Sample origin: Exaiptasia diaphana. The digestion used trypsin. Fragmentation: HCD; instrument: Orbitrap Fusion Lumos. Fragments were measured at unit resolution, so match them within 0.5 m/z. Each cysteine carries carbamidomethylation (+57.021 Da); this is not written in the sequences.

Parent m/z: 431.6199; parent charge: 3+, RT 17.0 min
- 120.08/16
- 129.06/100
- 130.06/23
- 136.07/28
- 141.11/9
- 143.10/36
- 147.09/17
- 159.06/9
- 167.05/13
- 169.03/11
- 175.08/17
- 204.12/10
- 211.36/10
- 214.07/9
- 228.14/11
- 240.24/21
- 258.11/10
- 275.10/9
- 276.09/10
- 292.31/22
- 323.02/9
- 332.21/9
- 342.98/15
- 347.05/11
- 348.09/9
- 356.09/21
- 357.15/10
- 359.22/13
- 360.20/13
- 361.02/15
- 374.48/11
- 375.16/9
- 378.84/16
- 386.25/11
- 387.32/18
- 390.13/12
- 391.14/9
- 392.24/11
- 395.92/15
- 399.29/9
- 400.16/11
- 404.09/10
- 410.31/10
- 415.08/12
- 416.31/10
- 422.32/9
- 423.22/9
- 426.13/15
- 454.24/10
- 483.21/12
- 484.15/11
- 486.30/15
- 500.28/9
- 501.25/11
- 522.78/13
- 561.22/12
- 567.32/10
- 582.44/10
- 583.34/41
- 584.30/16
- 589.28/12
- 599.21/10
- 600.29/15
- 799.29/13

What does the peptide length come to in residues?
Length: 11 residues.

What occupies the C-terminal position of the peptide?
Arginine, R.

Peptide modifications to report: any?
No, there is none to report.

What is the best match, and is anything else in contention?
KKEPVKPVLVR (very high, 99%)

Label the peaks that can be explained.
ion	m/z
b2^2	129.06
y1	175.08
b6^2 or y6^2	356.09
b3	386.25
y3	387.32
y8^2 or b8^2	454.24
b4	483.21
y4	486.30
b5	582.44
y5	583.34
y5+i	584.30

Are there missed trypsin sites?
Yes; the enzyme missed 2, after K1 and K2.

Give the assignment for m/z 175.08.
The signal at m/z 175.08 is annotated y1: the last residue (R), charge 1+.